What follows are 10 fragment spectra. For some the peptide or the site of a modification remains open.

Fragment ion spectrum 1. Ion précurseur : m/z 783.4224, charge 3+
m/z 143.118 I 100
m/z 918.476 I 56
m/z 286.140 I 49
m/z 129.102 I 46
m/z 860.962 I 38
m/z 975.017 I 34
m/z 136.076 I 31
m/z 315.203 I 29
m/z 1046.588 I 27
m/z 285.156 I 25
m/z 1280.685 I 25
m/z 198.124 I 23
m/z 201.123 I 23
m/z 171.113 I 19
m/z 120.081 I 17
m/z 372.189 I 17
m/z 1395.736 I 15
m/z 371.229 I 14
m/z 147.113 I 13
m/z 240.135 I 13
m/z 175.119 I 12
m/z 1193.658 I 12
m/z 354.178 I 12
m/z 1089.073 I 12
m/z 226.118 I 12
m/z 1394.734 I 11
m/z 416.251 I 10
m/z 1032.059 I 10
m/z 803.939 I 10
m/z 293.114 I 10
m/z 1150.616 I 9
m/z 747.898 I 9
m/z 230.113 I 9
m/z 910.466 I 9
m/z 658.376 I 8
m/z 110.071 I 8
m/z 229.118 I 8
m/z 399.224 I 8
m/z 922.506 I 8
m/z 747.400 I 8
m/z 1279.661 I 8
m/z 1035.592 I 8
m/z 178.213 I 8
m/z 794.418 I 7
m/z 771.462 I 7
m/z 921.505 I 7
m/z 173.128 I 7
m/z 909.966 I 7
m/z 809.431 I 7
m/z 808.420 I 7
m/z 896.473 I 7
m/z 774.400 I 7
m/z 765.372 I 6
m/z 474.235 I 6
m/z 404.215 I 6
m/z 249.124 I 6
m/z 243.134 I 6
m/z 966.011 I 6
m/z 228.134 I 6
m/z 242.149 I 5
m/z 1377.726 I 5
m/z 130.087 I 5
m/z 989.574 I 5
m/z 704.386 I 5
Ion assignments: none
Call: unassigned

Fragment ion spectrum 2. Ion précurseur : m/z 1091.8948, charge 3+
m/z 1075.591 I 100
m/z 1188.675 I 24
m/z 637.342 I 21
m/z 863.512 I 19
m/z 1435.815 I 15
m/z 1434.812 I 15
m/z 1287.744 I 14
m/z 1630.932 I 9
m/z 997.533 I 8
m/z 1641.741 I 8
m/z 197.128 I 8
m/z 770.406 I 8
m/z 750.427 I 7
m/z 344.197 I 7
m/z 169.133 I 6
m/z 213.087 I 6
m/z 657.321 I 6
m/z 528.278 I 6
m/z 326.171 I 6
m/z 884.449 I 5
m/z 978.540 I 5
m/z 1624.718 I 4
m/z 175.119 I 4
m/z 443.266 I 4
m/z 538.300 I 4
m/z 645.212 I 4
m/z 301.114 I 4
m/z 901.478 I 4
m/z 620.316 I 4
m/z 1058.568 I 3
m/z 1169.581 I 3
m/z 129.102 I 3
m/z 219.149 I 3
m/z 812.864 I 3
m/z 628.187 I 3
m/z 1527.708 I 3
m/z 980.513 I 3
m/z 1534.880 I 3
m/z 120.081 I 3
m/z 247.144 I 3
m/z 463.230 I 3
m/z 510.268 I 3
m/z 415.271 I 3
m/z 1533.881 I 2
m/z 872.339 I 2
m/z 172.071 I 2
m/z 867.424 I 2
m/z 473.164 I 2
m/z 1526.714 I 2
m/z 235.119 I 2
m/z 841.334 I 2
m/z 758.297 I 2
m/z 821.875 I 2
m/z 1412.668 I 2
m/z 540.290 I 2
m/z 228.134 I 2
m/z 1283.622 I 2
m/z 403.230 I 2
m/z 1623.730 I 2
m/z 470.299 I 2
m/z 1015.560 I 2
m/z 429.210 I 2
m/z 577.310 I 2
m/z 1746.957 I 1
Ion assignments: none
Call: no reliable match

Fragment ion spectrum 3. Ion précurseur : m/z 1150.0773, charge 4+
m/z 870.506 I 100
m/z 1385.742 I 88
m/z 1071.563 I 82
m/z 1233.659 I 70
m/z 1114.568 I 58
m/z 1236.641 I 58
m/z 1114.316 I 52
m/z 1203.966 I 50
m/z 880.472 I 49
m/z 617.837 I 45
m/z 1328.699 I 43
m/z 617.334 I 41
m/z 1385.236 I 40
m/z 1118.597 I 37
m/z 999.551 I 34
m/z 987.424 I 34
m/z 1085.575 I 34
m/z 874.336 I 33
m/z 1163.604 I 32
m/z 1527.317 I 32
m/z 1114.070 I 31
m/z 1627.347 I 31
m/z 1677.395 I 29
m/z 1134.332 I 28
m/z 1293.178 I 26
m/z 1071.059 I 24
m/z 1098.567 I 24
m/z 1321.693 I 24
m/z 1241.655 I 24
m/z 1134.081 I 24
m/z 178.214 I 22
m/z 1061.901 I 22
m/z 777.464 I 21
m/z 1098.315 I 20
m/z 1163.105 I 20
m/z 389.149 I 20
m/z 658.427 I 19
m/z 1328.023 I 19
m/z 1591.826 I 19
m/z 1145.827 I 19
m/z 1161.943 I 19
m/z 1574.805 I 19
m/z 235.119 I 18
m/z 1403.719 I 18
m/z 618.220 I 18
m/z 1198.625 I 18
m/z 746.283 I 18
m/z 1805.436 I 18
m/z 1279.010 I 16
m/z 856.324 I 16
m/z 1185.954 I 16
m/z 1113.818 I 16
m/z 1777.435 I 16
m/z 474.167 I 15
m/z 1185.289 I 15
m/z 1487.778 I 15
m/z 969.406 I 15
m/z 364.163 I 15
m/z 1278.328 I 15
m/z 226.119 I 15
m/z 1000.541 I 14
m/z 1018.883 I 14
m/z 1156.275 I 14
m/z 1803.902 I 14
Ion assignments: none
Call: unknown

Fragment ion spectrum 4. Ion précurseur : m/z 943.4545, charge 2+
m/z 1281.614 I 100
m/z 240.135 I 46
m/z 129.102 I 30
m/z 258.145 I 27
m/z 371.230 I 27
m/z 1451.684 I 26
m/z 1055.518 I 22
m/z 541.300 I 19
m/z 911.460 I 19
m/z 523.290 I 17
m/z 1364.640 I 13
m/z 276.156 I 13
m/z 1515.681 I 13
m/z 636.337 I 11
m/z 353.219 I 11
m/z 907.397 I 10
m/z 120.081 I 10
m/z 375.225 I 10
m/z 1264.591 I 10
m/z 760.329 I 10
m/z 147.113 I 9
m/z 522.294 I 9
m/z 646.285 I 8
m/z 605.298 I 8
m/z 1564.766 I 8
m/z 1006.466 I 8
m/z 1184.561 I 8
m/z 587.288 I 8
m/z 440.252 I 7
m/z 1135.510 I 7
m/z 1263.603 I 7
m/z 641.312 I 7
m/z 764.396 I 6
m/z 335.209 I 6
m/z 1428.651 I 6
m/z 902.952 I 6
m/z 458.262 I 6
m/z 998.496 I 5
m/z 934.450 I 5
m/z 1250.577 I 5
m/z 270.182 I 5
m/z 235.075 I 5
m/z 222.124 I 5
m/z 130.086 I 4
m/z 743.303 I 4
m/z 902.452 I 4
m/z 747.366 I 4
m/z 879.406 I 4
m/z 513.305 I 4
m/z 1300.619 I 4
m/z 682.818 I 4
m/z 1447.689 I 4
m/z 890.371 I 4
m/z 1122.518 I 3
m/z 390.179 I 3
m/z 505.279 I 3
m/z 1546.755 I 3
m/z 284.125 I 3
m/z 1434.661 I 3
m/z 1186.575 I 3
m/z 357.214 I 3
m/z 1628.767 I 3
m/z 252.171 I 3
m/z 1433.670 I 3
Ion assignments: [(147.113, "y(1)"), (276.156, "y(2)"), (375.225, "y(3)"), (522.294, "y(4)"), (636.337, "y(5)"), (764.396, "y(6)"), (911.460, "y(7)"), (998.496, "y(8)"), (1055.518, "y(9)"), (1184.561, "y(10)"), (1281.614, "y(11)"), (641.312, "y(11)(2+)"), (1428.651, "y(12)"), (1515.681, "y(13)"), (1628.767, "y(14)"), (258.145, "b(2)"), (371.230, "b(3)"), (458.262, "b(4)"), (605.298, "b(5)"), (1122.518, "b(10)"), (1250.577, "b(11)"), (682.818, "b(12)(2+)"), (129.102, "y(1)-H2O"), (130.086, "y(1)-NH3"), (357.214, "y(3)-H2O"), (747.366, "y(6)-NH3"), (1263.603, "y(11)-H2O"), (1264.591, "y(11)-NH3"), (1364.640, "y(12)-CH4SO"), (1451.684, "y(13)-CH4SO"), (1564.766, "y(14)-CH4SO"), (240.135, "b(2)-H2O"), (353.219, "b(3)-H2O"), (440.252, "b(4)-H2O"), (541.300, "b(5)-CH4SO"), (587.288, "b(5)-H2O"), (1186.575, "b(11)-CH4SO"), (1300.619, "b(12)-CH4SO"), (1447.689, "b(13)-CH4SO"), (1546.755, "b(14)-CH4SO"), (934.450, "parent-H2O(2+)"), (235.075, "internal SM[+15.9949]"), (284.125, "internal PEG"), (390.179, "internal FQN"), (646.285, "internal PEGSFQ"), (120.081, "F immonium")]
Call: EKISM[+15.9949]PEGSFQNFVEK
Certainty: confident, 99%
Cleavages seen: 14 of 15

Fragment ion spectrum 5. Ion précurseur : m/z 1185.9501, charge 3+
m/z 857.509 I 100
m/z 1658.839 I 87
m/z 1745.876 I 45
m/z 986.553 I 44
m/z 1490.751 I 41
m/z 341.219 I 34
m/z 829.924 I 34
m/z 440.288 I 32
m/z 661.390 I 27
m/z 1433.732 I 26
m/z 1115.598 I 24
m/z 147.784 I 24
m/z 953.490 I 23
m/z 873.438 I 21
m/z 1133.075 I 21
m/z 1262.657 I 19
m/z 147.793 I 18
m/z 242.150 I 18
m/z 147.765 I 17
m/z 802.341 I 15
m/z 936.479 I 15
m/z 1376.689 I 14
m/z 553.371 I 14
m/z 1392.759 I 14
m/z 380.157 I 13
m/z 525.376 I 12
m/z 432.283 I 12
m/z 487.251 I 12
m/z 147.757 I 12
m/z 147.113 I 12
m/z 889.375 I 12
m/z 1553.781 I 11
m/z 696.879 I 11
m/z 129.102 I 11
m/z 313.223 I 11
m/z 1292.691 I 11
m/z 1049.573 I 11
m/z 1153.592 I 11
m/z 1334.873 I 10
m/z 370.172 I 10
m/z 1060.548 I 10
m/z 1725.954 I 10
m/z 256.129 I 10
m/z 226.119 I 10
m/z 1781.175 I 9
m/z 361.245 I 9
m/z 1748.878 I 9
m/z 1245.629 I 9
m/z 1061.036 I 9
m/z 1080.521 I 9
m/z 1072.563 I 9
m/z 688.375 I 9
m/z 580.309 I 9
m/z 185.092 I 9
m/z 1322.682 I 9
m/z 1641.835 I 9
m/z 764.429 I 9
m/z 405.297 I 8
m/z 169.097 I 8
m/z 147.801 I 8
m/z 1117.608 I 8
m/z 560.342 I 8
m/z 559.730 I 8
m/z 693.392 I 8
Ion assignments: [(147.113, "y(1)"), (361.245, "y(3)"), (432.283, "y(4)"), (560.342, "y(5)"), (661.390, "y(6)"), (857.509, "y(8)"), (986.553, "y(9)"), (1115.598, "y(10)"), (1262.657, "y(11)"), (1433.732, "y(13)"), (1490.751, "y(14)"), (1658.839, "y(16)"), (829.924, "y(16)(2+)"), (1745.876, "y(17)"), (873.438, "y(17)(2+)"), (242.150, "b(3)"), (341.219, "b(4)"), (440.288, "b(5)"), (553.371, "b(6)"), (129.102, "y(1)-H2O"), (1245.629, "y(11)-NH3"), (764.429, "b(8)-NH3"), (936.479, "b(10)-NH3"), (1049.573, "b(11)-NH3"), (1292.691, "b(14)-NH3"), (1392.759, "b(15)-H2O"), (313.223, "a(4)"), (525.376, "a(6)"), (169.097, "internal PA"), (185.092, "internal SP"), (226.119, "internal PAG"), (256.129, "internal SPA")]
Call: AGIVVLNNGDIGSVTVGGSVSPAGGNFEEPVTQATLK as its M+1 isotope
Certainty: fairly confident, 85%
Other possibilities: anything else [doubtful, 15%]
Cleavages seen: 17 of 36

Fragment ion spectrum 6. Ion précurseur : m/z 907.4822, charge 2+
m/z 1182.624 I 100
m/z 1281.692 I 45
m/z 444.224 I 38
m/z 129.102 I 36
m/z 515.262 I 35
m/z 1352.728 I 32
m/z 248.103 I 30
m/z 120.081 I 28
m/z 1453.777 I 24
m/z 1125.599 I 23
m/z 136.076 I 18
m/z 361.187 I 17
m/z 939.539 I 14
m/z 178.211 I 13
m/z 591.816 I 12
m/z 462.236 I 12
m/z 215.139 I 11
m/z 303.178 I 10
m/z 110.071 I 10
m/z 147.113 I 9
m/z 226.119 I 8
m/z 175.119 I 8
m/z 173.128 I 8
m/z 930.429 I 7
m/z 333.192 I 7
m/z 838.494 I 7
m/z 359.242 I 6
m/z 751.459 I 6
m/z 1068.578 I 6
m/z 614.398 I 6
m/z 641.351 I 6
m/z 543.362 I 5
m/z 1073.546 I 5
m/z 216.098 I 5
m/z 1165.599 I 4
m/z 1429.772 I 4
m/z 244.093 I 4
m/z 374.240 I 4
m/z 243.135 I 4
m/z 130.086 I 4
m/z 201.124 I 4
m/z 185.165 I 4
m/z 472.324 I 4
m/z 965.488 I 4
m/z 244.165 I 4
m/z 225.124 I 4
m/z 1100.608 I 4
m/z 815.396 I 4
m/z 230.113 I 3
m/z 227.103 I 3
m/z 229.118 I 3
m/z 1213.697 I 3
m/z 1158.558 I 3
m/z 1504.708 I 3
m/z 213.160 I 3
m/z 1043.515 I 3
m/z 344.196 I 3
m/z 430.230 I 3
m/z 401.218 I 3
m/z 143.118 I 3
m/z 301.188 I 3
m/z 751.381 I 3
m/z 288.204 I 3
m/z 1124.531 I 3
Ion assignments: [(175.119, "y(1)"), (359.242, "y(3)"), (472.324, "y(4)"), (543.362, "y(5)"), (614.398, "y(6)"), (751.459, "y(7)"), (838.494, "y(8)"), (939.539, "y(9)"), (1068.578, "y(10)"), (1125.599, "y(11)"), (1182.624, "y(12)"), (591.816, "y(12)(2+)"), (1281.692, "y(13)"), (641.351, "y(13)(2+)"), (1352.728, "y(14)"), (1453.777, "y(15)"), (1165.599, "y(12)-NH3"), (215.139, "internal LT"), (244.093, "internal GGE"), (110.071, "H immonium"), (120.081, "F immonium")]
Call: [+42.0106]-GFLTAVGGETSHAAILAR as its M+1 isotope
Certainty: confident, 99%
Cleavages seen: 14 of 17

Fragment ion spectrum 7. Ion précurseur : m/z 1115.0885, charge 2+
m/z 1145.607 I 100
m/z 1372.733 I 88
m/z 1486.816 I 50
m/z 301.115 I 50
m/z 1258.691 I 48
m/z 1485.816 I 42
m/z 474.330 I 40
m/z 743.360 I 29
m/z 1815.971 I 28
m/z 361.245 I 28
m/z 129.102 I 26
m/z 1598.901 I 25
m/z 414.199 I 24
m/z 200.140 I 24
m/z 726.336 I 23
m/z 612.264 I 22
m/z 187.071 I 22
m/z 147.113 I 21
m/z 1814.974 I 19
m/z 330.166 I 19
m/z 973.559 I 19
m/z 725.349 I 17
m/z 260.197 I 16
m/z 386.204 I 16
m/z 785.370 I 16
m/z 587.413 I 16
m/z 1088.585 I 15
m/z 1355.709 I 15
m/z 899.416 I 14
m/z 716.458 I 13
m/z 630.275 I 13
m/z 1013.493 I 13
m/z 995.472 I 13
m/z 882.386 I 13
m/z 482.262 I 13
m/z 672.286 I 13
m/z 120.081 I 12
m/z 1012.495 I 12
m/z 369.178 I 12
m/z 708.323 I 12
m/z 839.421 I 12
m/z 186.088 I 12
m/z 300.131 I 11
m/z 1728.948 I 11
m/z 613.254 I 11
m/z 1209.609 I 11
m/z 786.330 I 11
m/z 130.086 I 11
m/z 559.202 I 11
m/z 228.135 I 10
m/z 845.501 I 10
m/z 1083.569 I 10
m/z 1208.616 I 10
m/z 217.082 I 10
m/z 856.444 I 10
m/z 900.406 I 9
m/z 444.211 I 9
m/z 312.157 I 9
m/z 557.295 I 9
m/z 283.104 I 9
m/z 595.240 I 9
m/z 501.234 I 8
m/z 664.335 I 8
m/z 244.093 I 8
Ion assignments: none
Call: none found

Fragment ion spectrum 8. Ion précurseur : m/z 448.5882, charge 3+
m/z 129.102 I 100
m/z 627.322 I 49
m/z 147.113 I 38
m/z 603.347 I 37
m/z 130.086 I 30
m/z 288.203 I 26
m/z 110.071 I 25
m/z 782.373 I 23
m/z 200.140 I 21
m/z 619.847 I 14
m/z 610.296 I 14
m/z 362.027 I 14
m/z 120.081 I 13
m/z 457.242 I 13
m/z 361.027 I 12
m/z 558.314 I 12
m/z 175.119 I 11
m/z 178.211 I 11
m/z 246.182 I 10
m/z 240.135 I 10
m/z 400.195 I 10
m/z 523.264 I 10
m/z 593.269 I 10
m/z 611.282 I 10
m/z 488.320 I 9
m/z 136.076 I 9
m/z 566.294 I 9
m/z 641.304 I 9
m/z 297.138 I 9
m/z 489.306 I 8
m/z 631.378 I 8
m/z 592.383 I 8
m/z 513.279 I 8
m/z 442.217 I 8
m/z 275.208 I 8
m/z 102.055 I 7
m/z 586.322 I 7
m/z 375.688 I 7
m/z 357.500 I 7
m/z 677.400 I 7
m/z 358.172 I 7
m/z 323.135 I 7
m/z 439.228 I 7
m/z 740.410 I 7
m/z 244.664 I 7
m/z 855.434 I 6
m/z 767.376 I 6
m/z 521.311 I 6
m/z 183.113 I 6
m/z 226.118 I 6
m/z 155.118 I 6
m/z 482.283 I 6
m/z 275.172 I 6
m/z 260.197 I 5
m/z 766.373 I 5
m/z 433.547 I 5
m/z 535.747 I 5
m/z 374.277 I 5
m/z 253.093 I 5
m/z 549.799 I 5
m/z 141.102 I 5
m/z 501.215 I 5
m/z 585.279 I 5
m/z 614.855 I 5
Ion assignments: [(147.113, "y(1)"), (246.182, "y(2)"), (374.277, "y(3)"), (488.320, "y(4)"), (244.664, "y(4)(2+)"), (603.347, "y(5)"), (558.314, "y(9)(2+)"), (614.855, "y(10)(2+)"), (627.322, "b(5)"), (740.410, "b(6)"), (855.434, "b(7)"), (129.102, "y(1)-H2O"), (130.086, "y(1)-NH3"), (586.322, "y(5)-NH3"), (549.799, "y(9)-NH3(2+)"), (610.296, "b(5)-NH3"), (200.140, "a(2)"), (358.172, "internal N[+0.9840]NK"), (400.195, "internal RQD"), (457.242, "internal N[+0.9840]NKV"), (513.279, "internal IRQD")]
Call: NIRQDLN[+0.9840]NKVK as its M+1 isotope
Certainty: leaning, 80%
Other possibilities: NIRQDLNN[+0.9840]KVK as its M+1 isotope [doubtful, 20%]
Positional isomers that this scan does not fully resolve.

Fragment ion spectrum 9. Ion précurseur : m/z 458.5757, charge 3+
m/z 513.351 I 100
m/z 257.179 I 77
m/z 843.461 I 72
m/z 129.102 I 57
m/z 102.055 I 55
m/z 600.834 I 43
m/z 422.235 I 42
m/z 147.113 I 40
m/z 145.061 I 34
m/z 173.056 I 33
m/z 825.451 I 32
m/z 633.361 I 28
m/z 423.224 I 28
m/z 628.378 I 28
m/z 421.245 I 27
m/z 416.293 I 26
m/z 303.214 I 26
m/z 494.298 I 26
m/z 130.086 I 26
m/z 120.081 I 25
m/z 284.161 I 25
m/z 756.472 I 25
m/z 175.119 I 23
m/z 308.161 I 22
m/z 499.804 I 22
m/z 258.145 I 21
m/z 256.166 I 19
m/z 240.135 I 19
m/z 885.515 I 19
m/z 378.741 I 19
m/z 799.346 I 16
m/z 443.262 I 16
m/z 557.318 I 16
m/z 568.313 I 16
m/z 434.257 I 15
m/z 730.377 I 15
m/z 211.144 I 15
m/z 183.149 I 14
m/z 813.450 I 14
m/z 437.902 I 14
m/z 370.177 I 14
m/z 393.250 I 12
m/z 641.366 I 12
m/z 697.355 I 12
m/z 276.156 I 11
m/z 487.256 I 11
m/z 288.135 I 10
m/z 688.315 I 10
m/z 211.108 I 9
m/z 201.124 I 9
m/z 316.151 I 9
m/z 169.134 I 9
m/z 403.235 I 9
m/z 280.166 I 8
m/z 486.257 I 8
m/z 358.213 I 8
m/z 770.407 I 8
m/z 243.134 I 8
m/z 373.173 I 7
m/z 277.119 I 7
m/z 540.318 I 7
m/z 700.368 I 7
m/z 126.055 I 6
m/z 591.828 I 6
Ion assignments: [(175.119, "y(1)"), (303.214, "y(2)"), (513.351, "y(4)"), (257.179, "y(4)(2+)"), (628.378, "y(5)"), (756.472, "y(6)"), (378.741, "y(6)(2+)"), (885.515, "y(7)"), (443.262, "y(7)(2+)"), (499.804, "y(8)(2+)"), (557.318, "y(9)(2+)"), (600.834, "y(10)(2+)"), (434.257, "y(7)-H2O(2+)"), (591.828, "y(10)-H2O(2+)"), (316.151, "internal SDL"), (373.173, "internal EKD"), (486.257, "internal DLEK"), (102.055, "E immonium")]
Call: [+42.0106]-ESDLEKDPIKR as its M+2 isotope
Certainty: confident, 99%
Cleavages seen: 9 of 10

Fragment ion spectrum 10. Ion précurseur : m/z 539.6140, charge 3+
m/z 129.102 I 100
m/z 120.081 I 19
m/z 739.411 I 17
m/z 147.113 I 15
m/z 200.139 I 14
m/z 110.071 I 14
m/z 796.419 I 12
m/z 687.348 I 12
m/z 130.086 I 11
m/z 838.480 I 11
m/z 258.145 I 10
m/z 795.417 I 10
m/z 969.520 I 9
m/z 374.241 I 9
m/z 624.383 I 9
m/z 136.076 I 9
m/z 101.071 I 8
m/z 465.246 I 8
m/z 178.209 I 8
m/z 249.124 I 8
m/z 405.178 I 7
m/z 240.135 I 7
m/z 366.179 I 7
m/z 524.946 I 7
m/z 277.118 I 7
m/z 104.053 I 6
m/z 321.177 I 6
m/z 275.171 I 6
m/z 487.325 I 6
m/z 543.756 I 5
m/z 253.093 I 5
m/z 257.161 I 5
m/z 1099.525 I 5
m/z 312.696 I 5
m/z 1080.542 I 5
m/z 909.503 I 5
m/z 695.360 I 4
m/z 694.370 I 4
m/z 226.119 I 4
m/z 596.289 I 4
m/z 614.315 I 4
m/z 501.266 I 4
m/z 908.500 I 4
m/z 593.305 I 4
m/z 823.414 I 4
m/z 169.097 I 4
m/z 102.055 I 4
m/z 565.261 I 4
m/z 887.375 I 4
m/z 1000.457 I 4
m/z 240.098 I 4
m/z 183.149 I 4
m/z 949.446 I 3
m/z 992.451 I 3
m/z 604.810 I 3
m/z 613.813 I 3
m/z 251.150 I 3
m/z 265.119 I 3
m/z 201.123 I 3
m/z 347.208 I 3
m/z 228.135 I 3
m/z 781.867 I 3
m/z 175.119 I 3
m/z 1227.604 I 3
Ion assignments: [(147.113, "y(1)"), (275.171, "y(2)"), (374.241, "y(3)"), (487.325, "y(4)"), (624.383, "y(5)"), (312.696, "y(5)(2+)"), (739.411, "y(6)"), (838.480, "y(7)"), (969.520, "y(8)"), (613.813, "y(10)(2+)"), (687.348, "y(11)(2+)"), (501.266, "y(12)(3+)"), (129.102, "y(1)-H2O"), (130.086, "y(1)-NH3"), (257.161, "y(2)-H2O"), (258.145, "y(2)-NH3"), (604.810, "y(10)-H2O(2+)"), (366.179, "internal DHL"), (405.178, "internal FEQ"), (465.246, "internal VDHL"), (101.071, "Q immonium"), (102.055, "E immonium"), (104.053, "M immonium"), (110.071, "H immonium"), (120.081, "F immonium"), (614.315, "y(10)(2+) 13C")]
Call: [+42.0106]-AKFEQMVDHLVQK as its M+2 isotope
Certainty: leaning, 75%
Other possibilities: [+42.0106]-AKFEQ[+0.9840]MVDHLVQK as its M+1 isotope [doubtful, 10%]
Deamidation and a 13C precursor both add about 1 Da.

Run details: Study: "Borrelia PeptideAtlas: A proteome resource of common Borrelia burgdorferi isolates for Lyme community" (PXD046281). Source species: Borreliella burgdorferi. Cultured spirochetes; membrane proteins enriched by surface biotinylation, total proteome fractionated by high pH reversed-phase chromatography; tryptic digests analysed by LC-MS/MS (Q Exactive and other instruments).